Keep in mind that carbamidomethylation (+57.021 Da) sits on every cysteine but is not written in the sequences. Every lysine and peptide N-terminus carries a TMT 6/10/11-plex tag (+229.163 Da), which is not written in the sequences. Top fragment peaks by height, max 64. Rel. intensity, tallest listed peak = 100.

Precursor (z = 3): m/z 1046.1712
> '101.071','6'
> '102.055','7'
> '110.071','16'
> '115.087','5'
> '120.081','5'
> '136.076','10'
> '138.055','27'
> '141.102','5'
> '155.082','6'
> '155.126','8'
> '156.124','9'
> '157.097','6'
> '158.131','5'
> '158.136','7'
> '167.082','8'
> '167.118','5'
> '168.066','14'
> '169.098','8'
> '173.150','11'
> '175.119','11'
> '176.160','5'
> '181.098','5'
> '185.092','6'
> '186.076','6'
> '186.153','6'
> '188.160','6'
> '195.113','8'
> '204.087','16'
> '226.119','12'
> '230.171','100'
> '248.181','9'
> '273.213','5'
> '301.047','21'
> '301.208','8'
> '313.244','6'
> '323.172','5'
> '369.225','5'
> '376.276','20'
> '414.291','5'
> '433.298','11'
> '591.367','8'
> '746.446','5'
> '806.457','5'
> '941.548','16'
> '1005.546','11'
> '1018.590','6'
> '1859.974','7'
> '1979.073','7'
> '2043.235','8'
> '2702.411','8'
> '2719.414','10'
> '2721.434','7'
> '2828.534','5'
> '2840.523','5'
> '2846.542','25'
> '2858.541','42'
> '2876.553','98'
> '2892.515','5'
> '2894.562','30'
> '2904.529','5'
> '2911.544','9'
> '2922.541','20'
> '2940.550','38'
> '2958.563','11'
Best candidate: not identified

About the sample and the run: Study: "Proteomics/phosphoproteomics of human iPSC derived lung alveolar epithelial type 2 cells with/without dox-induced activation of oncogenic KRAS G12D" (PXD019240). Species: Homo sapiens. Conditions of this sample: strain: iPSC line with NKX2-1 GFP and SFTPC tdTomato reporters; material: iPSC-derived alveolar epithelial type 2 cells; genotype: doxycycline-inducible KRAS G12D in AAVS1; extract: phosphopeptide enrichment; tmt mix: doxycycline vs vehicle. The sample was digested using trypsin. The mass spectrometer was Q Exactive HF-X. Peaks come from MaxQuant's processed lists, in which most multiply charged fragments are given as 1+.